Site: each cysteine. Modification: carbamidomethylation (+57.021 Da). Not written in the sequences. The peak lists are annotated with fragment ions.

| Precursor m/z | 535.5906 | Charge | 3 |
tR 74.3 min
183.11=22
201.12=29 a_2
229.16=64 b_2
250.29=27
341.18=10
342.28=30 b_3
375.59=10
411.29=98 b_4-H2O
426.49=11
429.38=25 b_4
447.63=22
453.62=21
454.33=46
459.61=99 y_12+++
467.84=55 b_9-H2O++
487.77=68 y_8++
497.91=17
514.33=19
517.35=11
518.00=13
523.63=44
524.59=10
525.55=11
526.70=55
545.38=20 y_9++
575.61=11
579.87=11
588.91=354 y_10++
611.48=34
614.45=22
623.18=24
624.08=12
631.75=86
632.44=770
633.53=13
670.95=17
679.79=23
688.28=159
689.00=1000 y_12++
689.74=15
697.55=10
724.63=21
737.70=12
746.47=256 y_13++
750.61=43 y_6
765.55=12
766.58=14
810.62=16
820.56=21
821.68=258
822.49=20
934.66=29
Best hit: LDISSDSHPFYTGR(+10) (very high, 99%)
Modified residues: a heavy SILAC label on R14
Mass error: -0.4 ppm
Explained intensity: 52%
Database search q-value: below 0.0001
From protein: Large ribosomal subunit protein bL31B (rpmE2, A6QIW4)
Species: Staphylococcus aureus
Precursor neutral mass: 1603.750 Da

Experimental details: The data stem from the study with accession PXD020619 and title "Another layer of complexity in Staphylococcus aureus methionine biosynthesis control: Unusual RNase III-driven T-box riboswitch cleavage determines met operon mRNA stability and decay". Taxon: Staphylococcus aureus subsp. aureus str. Newman. Digestion protease: trypsin. How were the ions fragmented? By CID. Fragment tolerance: 0.5 m/z.